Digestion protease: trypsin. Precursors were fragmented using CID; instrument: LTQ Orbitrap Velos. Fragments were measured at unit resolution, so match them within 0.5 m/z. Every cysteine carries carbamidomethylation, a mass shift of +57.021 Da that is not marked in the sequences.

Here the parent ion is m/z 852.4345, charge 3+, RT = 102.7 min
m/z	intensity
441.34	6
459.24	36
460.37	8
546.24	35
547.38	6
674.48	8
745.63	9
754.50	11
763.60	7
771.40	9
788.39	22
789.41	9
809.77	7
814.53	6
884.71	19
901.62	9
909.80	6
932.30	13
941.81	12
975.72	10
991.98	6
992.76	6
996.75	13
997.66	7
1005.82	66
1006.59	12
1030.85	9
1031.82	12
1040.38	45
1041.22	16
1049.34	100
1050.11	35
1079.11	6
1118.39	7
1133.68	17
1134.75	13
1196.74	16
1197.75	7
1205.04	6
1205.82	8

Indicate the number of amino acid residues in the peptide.
It contains 21 residues.

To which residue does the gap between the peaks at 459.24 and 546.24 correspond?
Delta = 87.00; match: serine (S) (residue mass 87.03).

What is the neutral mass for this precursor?
From (m/z − 1.00728) × 3 we get 2554.282 Da.

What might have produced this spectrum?
LERENFFLFSLEELNQSPSQK (high, 99%)

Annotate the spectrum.
459.24 (y4) | 546.24 (y5) | 674.48 (y6) | 788.39 (y7) | 901.62 (y8) | 1079.11 (y18++) | 763.60 (b12++) | 884.71 (b14++) | 941.81 (b15++) | 1005.82 (b16++) | 1049.34 (b17++) | 1205.04 (b20++) | 441.34 (y4-H2O) | 996.75 (b16-H2O++) | 771.40 (b6-H2O or y7-NH3) | 1040.38 (b17-H2O++ or b17-NH3++) | 460.37 (y4 isotope) | 547.38 (y5 isotope)

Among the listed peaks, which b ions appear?
b12, b14, b15, b16, b17 and b20.